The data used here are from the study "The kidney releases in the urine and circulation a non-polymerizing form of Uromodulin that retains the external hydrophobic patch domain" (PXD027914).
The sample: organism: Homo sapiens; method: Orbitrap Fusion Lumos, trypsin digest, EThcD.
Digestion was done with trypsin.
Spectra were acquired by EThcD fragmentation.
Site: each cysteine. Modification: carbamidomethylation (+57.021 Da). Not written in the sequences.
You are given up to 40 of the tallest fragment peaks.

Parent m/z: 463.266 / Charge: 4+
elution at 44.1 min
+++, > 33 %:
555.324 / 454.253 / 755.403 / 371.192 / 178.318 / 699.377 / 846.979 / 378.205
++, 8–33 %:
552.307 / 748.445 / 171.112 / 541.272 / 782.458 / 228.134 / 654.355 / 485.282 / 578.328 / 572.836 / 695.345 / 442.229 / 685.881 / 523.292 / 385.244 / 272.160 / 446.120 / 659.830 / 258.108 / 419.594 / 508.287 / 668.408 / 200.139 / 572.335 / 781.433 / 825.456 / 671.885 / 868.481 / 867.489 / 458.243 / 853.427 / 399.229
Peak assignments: 781.433 = y7, 552.307 = z10++, 578.328 = z16+++, 748.445 = c7, 572.335 = c11++, 782.458 = c15++, 846.979 = c16++ +E
Proposed peptide: THGLKPPQPLGLAHVER
Probability: 90%
Not ruled out: n/a
Matched intensity: 17%
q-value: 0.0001
Order not fixed by the main ion series: H2-P7, Q8-L10, L12-V15